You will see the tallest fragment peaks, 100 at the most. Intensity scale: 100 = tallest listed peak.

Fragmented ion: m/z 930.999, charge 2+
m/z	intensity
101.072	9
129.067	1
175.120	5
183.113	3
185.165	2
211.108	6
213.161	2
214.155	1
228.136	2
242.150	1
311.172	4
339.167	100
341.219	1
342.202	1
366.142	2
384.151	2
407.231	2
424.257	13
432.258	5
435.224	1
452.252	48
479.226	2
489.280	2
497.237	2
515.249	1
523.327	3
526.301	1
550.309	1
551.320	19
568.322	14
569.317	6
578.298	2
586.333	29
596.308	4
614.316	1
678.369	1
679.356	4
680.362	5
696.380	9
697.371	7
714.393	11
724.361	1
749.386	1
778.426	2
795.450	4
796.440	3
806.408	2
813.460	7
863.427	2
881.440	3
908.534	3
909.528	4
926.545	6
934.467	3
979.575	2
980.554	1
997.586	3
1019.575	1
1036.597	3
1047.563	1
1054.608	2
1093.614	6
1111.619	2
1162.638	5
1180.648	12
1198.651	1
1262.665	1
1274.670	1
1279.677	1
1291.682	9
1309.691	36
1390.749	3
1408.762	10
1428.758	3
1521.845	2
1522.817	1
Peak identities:
- 339.167: b3
- 452.252: b4
- 424.257: a4
- 696.380: y11-18^2
- 101.072: imm. Q
- 211.108: b2
- 175.120: y1
- 311.172: a3
- 183.113: a2
- 228.136: internal VQ
- 435.224: b4-17
- 242.150: internal QL
- 341.219: internal VQL
- 214.155: internal QL-28
Suggested sequence: (pyro)-QVQLEKTELKMDFLR
Posterior probability: 0.90
Modifications: cyclisation to pyroglutamate on the N-terminus
Molecular formula: C83H137N21O25S
Monoisotopic mass: 1859.9815 Da
Cleavages seen: 4 of 14
Protein: Dachshund homolog 1 (DACH1, Q9UI36)
Position in protein: 642-656
Species: Homo sapiens
Stretches of unproven order: Q1-V2, E5-L14

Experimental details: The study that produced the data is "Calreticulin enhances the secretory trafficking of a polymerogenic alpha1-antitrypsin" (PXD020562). The material is from Homo sapiens. Sample details: strain: Huh7.5; material: hepatoma cells; treatment: transfected with eYFP-ATZ; extract: GFP-Trap pull-down of eYFP-ATZ. Enzyme used for proteolysis: trypsin. Peptides were fragmented with HCD.